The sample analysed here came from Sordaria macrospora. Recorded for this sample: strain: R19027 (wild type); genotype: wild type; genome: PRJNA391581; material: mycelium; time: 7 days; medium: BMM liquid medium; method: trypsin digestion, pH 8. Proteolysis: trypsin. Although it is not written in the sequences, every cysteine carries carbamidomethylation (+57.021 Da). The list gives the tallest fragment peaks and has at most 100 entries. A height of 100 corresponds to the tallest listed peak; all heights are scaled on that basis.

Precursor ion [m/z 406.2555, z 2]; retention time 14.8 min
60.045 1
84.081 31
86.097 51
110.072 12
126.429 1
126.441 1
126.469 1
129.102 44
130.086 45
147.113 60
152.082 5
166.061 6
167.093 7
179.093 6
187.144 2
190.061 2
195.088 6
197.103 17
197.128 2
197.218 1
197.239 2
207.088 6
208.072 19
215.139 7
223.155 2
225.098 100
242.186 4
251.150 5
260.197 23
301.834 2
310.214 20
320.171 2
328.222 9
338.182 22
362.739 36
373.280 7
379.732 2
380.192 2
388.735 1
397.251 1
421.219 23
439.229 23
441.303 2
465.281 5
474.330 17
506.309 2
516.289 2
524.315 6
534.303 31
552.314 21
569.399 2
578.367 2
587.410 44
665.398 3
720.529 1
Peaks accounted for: 147.113 (y1), 260.197 (y2), 373.280 (y3), 474.330 (y4), 587.410 (y5), 362.739 (y6(2+)), 225.098 (b2), 338.182 (b3), 439.229 (b4), 552.314 (b5), 665.398 (b6), 129.102 (y1-18), 130.086 (y1-17), 242.186 (y2-18), 569.399 (y5-18), 207.088 (b2-18), 320.171 (b3-18), 421.219 (b4-18), 534.303 (b5-18), 60.045 (a1), 197.103 (a2), 524.315 (a5), 397.251 (parent-18(2+)), 187.144 (internal-LT-28), 197.128 (internal-LT-18), 215.139 (internal-LT), 223.155 (internal-HL-28), 251.150 (internal-HL), 310.214 (internal-LTL-18), 328.222 (internal-LTL), 441.303 (internal-LTLL), 465.281 (internal-HLTL), 84.081 (immonium K-17), 86.097 (immonium L/I), 110.072 (immonium H)
Call: SHLTLLK
Match confidence: very high
Molecular formula: C37H66N10O10 | Precursor mass error: +0.1 ppm | Backbone bonds with an ion: 6 of 6 | Source protein: ENTH domain-containing protein (SMACR_01405, A0A8S8ZQG7) | Residues: 60-66 | Taxon: Sordaria macrospora | Precursor neutral mass: 810.496 Da